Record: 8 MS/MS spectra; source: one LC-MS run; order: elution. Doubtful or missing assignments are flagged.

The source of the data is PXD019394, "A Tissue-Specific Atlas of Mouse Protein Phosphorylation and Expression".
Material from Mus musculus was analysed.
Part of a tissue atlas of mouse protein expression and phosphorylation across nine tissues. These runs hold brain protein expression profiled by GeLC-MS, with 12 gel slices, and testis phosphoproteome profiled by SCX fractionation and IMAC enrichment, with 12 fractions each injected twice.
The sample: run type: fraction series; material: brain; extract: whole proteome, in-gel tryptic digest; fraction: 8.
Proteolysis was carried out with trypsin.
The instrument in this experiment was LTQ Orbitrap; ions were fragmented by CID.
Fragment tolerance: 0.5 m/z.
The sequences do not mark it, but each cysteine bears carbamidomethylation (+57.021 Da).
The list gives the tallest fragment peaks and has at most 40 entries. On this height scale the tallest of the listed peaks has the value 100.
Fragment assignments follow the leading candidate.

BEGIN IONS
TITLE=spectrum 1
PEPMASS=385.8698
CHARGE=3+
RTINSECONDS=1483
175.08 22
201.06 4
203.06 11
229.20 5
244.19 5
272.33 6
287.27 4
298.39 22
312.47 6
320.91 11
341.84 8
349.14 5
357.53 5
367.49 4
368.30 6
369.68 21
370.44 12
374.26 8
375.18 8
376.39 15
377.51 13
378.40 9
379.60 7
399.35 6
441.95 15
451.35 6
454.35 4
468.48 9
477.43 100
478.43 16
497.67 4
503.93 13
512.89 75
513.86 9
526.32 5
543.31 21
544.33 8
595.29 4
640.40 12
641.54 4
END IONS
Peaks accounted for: 175.08 -> y1, 399.35 -> y3, 595.29 -> y5, 298.39 -> y5++, 341.84 -> y6++, 441.95 -> y8++, 477.43 -> y9++, 512.89 -> y10++, 203.06 -> b2, 375.18 -> b4, 468.48 -> y9-H2O++, 503.93 -> y10-H2O++, 320.91 -> b7-H2O++
Leading candidate: MAATVSPVSHR
Reliability: high, 99%

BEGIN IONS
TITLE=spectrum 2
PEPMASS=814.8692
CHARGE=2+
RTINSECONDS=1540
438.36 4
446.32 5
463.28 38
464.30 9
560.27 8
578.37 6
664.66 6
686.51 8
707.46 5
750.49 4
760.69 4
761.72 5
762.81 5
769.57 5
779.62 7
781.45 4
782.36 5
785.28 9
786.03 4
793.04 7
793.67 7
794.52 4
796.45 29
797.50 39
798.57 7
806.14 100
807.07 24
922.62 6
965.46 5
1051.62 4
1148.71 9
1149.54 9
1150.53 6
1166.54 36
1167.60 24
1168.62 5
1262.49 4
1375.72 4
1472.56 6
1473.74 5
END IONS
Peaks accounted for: 463.28 -> y4, 578.37 -> y5, 707.46 -> y6, 965.46 -> y8, 1262.49 -> y11, 1375.72 -> y12, 1472.56 -> y13, 438.36 -> b4, 664.66 -> b6, 793.67 -> b7, 922.62 -> b8, 1051.62 -> b9, 1166.54 -> b10, 446.32 -> y4-NH3, 560.27 -> y5-H2O, 1148.71 -> b10-H2O, 1149.54 -> b10-NH3, 806.14 -> precursor-H2O++, 464.30 -> y4 iso1, 794.52 -> b7 iso1, 1150.53 -> b10-NH3 iso1, 1167.60 -> b10 iso1, 1473.74 -> y13 iso1
Leading candidate: RPLAPEEEEDAGCR
Reliability: high, 99%

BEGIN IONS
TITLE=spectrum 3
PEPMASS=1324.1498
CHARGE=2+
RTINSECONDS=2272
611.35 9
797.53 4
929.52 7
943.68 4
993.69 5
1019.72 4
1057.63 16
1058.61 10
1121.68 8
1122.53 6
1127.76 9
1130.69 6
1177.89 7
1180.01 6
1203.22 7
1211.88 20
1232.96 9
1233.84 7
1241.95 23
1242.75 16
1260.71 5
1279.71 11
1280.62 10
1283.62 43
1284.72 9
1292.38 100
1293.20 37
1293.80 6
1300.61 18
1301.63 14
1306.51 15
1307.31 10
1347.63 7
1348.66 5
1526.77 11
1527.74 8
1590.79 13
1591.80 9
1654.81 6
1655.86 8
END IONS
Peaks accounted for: 611.35 -> y5, 993.69 -> y9, 1121.68 -> y10, 1347.63 -> y12, 1590.79 -> y14, 1211.88 -> y21++, 1057.63 -> b9, 1300.61 -> b11, 1526.77 -> b13, 1654.81 -> b14, 1241.95 -> b22++, 1283.62 -> b11-NH3, 1058.61 -> b9 iso1, 1122.53 -> y10 iso1, 1284.72 -> b11-NH3 iso1, 1301.63 -> b11 iso1, 1348.66 -> y12 iso1, 1527.74 -> b13 iso1, 1591.80 -> y14 iso1
Leading candidate: KPYQLIAQDNEPEKPVADSETKM[Oxidation]
Reliability: fairly high, 90%

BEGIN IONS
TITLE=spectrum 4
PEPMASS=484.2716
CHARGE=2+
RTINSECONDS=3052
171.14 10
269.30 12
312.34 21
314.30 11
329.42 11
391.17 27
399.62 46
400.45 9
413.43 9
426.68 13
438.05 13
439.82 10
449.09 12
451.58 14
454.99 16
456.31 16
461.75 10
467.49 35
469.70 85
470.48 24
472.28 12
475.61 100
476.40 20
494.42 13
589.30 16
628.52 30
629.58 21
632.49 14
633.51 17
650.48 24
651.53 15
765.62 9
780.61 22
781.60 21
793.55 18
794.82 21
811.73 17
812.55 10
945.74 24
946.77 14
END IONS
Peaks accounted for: nothing assigned
Leading candidate: no peptide assigned

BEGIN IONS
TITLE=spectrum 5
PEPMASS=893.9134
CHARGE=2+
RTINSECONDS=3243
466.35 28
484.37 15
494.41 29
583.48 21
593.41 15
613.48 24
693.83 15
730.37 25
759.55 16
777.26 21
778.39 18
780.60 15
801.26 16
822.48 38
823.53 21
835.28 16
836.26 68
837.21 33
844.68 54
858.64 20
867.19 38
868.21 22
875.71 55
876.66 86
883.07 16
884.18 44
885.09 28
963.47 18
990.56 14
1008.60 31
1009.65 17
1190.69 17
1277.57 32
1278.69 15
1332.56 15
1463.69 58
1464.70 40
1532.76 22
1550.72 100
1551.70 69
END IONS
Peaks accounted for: 780.60 -> y6, 1190.69 -> y9, 1277.57 -> y10, 1463.69 -> y11, 1550.72 -> y12, 844.68 -> y13++, 1532.76 -> y12-H2O, 1278.69 -> y10 iso1, 1464.70 -> y11 iso1, 1551.70 -> y12 iso1
Leading candidate: VHSWSCSYYLDLEK
Reliability: fairly high, 90%

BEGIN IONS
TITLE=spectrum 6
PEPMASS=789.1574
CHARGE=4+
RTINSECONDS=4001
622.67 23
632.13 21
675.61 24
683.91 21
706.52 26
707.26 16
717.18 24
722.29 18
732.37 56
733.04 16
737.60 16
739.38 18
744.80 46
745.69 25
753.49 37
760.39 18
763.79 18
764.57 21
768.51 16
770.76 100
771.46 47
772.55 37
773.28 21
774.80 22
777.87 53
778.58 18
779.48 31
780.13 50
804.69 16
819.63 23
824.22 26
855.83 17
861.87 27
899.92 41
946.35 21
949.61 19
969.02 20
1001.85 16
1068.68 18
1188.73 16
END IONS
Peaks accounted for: 1068.68 -> y9, 706.52 -> y12++, 770.76 -> y13++, 1001.85 -> y17++
Leading candidate: AILIERQIDVDTVFEVEDENMILASYK
Reliability: low, 60%

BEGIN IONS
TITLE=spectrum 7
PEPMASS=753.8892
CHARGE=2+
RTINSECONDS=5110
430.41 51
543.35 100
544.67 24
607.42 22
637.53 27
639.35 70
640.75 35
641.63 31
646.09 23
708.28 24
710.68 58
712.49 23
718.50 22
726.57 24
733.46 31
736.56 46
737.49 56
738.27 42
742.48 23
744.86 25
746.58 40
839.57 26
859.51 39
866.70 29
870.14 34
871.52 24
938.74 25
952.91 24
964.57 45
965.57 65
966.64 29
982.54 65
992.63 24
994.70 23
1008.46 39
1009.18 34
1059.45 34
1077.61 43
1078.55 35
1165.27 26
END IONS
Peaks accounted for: nothing assigned
Leading candidate: not identified

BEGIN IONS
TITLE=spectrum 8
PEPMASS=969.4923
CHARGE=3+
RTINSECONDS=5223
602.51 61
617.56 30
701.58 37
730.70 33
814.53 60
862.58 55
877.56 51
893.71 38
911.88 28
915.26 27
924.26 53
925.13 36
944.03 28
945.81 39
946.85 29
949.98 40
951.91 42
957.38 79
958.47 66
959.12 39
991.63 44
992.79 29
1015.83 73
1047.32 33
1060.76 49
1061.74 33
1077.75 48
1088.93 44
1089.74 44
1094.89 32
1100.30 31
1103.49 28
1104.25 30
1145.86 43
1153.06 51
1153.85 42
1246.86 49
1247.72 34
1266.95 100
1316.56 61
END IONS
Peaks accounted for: 602.51 -> y5, 701.58 -> y6, 814.53 -> y7, 945.81 -> y8, 1060.76 -> y9, 1246.86 -> y10, 1015.83 -> y18++, 1145.86 -> y20++, 617.56 -> b5, 730.70 -> b6, 877.56 -> b7, 991.63 -> b8, 924.26 -> b16++, 1047.32 -> b18++, 1103.49 -> b19++, 1153.06 -> b20++, 1266.95 -> b22++, 1316.56 -> b23++, 915.26 -> b16-H2O++, 946.85 -> y8 iso1, 992.79 -> b8 iso1, 1061.74 -> y9 iso1, 1247.72 -> y10 iso1
Leading candidate: LVQYLLM[Oxidation]NPTNDGGQWDMLVNIVEK
Reliability: fairly high, 90%